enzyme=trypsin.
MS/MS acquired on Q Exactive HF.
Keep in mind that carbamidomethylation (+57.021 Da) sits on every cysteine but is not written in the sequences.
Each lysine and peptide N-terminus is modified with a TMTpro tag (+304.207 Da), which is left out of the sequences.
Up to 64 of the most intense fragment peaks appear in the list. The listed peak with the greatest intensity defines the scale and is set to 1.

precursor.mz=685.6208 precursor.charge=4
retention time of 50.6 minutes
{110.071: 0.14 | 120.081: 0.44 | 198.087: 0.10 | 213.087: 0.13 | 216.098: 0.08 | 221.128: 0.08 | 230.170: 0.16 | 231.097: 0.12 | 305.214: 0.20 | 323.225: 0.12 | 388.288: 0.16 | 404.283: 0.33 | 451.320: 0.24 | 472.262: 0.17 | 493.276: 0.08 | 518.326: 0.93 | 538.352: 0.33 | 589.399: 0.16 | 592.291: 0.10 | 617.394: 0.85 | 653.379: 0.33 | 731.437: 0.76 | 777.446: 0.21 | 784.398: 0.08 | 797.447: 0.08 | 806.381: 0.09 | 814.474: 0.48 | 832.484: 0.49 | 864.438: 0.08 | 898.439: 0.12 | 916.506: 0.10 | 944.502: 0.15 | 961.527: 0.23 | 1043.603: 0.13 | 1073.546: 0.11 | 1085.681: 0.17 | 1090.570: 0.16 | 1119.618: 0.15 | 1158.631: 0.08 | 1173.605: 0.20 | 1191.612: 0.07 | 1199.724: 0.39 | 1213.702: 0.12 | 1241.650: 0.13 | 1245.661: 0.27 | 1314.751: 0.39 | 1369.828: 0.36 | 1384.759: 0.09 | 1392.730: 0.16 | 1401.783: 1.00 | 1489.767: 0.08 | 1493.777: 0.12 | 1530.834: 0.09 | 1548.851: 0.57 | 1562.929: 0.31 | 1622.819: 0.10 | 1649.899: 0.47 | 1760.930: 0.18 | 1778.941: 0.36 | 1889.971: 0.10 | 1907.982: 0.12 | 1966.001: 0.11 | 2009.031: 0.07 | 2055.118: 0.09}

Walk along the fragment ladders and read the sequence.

The precursor is at m/z 685.6208, its charge is 4+, and its neutral mass is 2738.454 Da.

y ladder, starting at 19.018 for water plus a proton, read from the C-terminus:
y1 451.320: +432.302 = K(+304.21)
y2 538.352: +87.032 = S
y3 653.379: +115.027 = D
y4 1085.681: +432.302 = K(+304.21)
y5 1199.724: +114.043 = N
y6 1314.751: +115.027 = D
y7 1401.783: +87.032 = S
y8 1548.851: +147.068 = F
y9 1649.899: +101.048 = T
y10 1778.941: +129.042 = E
y11 1907.982: +129.041 = E
y12 2009.031: +101.049 = T
How far from the last y ion to MH+? 730.43 = a gap, not read here

Start at 1.007 (a proton) and follow the b series from the N-terminus:
b1 404.283: +403.276 = V with the terminal +304.21
b2 518.326: +114.043 = N
b3 617.394: +99.068 = V
b4 731.437: +114.043 = N
b5 832.484: +101.047 = T
b6 961.527: +129.043 = E
b7 1090.570: +129.043 = E
b8 1191.612: +101.042 = T

Peptide matched to the spectrum: VNVNTEETFSDNKDSK, computed mass 2738.454 Da.

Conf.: 0.99
Ion assignments: 1401.78 (y7) | 518.33 (b2) | 617.39 (b3) | 731.44 (b4) | 1548.85 (y8) | 832.48 (b5) | 814.47 (b5-H2O) | 1649.90 (y9) | 120.08 (imm F) | 1199.72 (y5) | 1314.75 (y6) | 1778.94 (y10) | 404.28 (b1) | 653.38 (y3) | 538.35 (y2) | 451.32 (y1) | 961.53 (b6) | 1173.61 (b8-H2O) | 305.21 (tag ion) | 1760.93 (y10-H2O) | 1085.68 (y4) | 1090.57 (b7) | 589.40 (a3) | 944.50 (b6-NH3) | 213.09 (int(TE-H2O)) | 1907.98 (y11) | 231.10 (int(TE)) | 1073.55 (b7-NH3) | 198.09 (int(NT-H2O)) | 1889.97 (y11-H2O) | 1384.76 (y7-NH3) | 1530.83 (y8-H2O) | 216.10 (int(NT)) | 1191.61 (b8) | 2009.03 (y12)